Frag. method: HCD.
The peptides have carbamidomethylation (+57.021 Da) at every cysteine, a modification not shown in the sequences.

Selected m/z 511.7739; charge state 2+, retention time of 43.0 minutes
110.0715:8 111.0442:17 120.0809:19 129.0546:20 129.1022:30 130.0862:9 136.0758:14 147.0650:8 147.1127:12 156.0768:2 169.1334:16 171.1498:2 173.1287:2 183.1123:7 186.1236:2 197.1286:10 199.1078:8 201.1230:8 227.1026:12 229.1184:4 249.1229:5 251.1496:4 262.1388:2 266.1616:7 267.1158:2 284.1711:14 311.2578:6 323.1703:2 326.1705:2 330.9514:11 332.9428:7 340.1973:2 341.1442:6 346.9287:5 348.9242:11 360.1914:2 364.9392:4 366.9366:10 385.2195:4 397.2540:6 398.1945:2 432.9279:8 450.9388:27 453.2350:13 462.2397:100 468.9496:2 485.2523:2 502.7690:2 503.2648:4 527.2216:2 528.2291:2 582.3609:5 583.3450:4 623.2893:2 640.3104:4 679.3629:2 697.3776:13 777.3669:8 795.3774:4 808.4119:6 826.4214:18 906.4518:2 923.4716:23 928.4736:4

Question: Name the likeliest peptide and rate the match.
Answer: VPENWLHK [very strong, 99%]

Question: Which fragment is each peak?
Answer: y1 147.1127, y2 284.1711, y3 397.2540, y5 697.3776, y6 826.4214, y7 923.4716, y7++ 462.2397, b2 197.1286, b3 326.1705, y1-H2O 129.1022, y1-NH3 130.0862, y2-H2O 266.1616, y6-H2O 808.4119, y7-NH3 906.4518, y7-H2O++ 453.2350, a2 169.1334, prec-H2O++ 502.7690, prec-NH3++ 503.2648, int PE-CO 199.1078, int PE 227.1026, int LH 251.1496, int PEN 341.1442, int PENW 527.2216, int PENWL 640.3104, int PENWLH 777.3669, imm. H 110.0715